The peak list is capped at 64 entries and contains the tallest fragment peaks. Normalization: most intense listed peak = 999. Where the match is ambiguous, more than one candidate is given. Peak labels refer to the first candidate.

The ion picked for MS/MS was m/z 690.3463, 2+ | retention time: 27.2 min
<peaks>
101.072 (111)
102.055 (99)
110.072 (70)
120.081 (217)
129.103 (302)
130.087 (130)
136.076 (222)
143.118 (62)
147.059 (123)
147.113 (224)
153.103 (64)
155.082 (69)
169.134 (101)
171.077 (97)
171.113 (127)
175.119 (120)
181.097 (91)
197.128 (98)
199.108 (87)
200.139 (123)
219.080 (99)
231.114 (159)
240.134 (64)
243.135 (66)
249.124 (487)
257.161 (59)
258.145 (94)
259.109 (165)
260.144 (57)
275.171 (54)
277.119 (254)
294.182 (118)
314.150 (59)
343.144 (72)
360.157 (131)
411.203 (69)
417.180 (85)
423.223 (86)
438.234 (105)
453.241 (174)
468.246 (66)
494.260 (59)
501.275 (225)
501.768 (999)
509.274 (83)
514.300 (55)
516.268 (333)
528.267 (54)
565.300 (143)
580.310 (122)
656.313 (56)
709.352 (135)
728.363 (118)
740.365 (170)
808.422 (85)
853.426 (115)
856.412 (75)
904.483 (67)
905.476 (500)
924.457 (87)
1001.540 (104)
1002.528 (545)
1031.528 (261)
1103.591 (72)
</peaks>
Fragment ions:
- 147.113: y1 +K
- 275.171: y2 +Q
- 438.234: y3 +Y
- 509.274: y4 +A
- 580.310: y5 +A
- 709.352: y6 +Q(+0.98)
- 808.422: y7 +V
- 905.476: y8 +P
- 453.241: y8 2+
- 1002.528: y9 +P
- 501.768: y9 2+
- 277.119: b2 +EF
- 129.103: y1-H2O
- 130.087: y1-NH3
- 257.161: y2-H2O
- 258.145: y2-NH3
- 259.109: b2-H2O
- 360.157: b3-H2O
- 102.055: a1
- 249.124: a2
- 169.134: int(PV-CO)
- 171.113: int(TP-CO)
- 181.097: int(TP-H2O)
- 197.128: int(PV)
- 199.108: int(TP)
- 294.182: int(PPV)
- 423.223: int(PPVQ(+0.98))
- 468.246: int(PVQ(+0.98)AA)
- 494.260: int(PPVQ(+0.98)A)
- 565.300: int(PPVQ(+0.98)AA)
- 101.072: Imm-Q
- 120.081: Imm-F
- 136.076: Imm-Y
Suggested sequence: EFTPPVQ(+0.98)AAYQK (0.99)
Chemical formula: C64H94N14O20; Precursor mass error: +0.8 ppm; Intensity explained: 66%; Taxon: Homo sapiens; Observed mass: 1378.678 Da; Order taken from the database: E1-F2

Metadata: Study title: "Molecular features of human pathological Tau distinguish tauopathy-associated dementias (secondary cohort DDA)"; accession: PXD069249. The biological source of the sample is Homo sapiens. Recorded for this sample: material: brain tissue, Brodmann area 39; extract: sarkosyl-insoluble fraction; clinical group: progressive supranuclear palsy. Enzymatic digestion was performed using trypsin. The instrument was Q Exactive HF, and the fragmentation method was HCD.